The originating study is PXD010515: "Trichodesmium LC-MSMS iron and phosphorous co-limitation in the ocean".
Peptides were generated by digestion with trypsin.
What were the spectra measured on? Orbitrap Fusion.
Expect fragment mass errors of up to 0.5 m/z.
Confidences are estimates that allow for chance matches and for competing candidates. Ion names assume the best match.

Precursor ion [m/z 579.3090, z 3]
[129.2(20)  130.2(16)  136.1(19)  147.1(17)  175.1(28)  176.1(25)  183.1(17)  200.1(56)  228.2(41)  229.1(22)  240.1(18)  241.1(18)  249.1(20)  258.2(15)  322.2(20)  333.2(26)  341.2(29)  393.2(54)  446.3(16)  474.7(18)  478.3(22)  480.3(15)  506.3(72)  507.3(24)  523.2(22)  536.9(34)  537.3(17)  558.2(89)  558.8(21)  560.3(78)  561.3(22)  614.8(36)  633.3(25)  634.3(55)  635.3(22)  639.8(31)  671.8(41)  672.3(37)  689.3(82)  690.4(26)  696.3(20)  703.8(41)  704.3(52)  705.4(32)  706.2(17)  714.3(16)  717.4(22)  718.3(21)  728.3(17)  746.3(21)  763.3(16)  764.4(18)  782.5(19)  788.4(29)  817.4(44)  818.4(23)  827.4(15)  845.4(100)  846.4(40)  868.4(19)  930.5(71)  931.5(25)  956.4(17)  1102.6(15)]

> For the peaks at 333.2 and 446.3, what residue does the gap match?
Subtraction gives 113.1, which matches the residue mass of leucine or isoleucine (L/I) (113.1).

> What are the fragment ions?
175.1: y1+ +R; 333.2: y3+ +SA; 446.3: y4+ +I; 560.3: y5+ +N; 689.3: y6+ +E; 788.4: y7+ +V; 845.4: y8+ +G; 1102.6: y10+ +EQ; 672.3: y12++ +LQ; 764.4: y14++ +LA; 322.2: b3+ +HAL; 393.2: b4+ +A; 506.3: b5+ +L; 634.3: b6+ +Q; 763.3: b7+ +E; 474.7: b9++ +QG; 228.2: y2-H2O+; 827.4: y8-H2O+; 478.3: a5+ or y9-H2O++; 746.3: b14++ or b7-NH3+; 507.3: b5+ iso1; 561.3: y5+ iso1; 635.3: b6+ iso1; 690.4: y6+ iso1; 846.4: y8+ iso1

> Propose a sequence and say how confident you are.
HALALQEQGVENISAR
How sure: confident, 99%
Competing matches: none found

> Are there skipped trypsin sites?
Zero missed sites.

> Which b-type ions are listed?
b3, b4, b5, b6, b7 and b9.